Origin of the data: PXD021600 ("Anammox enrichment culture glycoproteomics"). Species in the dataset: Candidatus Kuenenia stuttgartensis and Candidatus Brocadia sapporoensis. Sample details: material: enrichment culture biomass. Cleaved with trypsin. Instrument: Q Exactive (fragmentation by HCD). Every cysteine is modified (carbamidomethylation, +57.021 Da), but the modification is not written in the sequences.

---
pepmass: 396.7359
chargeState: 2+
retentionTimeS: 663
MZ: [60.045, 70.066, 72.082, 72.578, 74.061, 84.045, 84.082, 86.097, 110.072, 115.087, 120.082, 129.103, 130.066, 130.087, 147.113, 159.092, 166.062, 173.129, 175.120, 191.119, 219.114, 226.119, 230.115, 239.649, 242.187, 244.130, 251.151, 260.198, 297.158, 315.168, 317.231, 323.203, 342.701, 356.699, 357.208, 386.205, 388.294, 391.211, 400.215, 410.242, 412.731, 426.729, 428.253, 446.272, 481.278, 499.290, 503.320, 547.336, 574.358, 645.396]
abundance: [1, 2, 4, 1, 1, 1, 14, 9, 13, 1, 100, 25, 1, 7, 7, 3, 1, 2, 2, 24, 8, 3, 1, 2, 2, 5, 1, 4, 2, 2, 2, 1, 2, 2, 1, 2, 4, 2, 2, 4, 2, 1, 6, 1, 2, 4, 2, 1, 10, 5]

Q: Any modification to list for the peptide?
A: No, none to report.

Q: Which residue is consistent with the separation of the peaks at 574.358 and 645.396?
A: Subtraction gives 71.038, which matches the residue mass of alanine (A) (71.037).

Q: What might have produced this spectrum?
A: {"FAADKLK": "near certain, 99%"}

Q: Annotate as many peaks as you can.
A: 147.113 [y1 +K], 260.198 [y2 +L], 388.294 [y3 +K], 503.320 [y4 +D], 574.358 [y5 +A], 645.396 [y6 +A], 323.203 [y6^2], 219.114 [b2 +FA], 129.103 [y1-H2O], 130.087 [y1-NH3], 242.187 [y2-H2O], 315.168 [b6-NH3^2], 191.119 [a2], 244.130 [DK internal], 386.205 [AADK internal], 428.253 [ADKL internal], 84.082 [imm K-NH3], 86.097 [imm L/I], 120.082 [imm F]

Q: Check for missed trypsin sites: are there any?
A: 1, after K5.

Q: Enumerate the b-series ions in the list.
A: b2.

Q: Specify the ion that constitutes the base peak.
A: The m/z 120.082 peak is imm F, meaning the immonium ion of phenylalanine.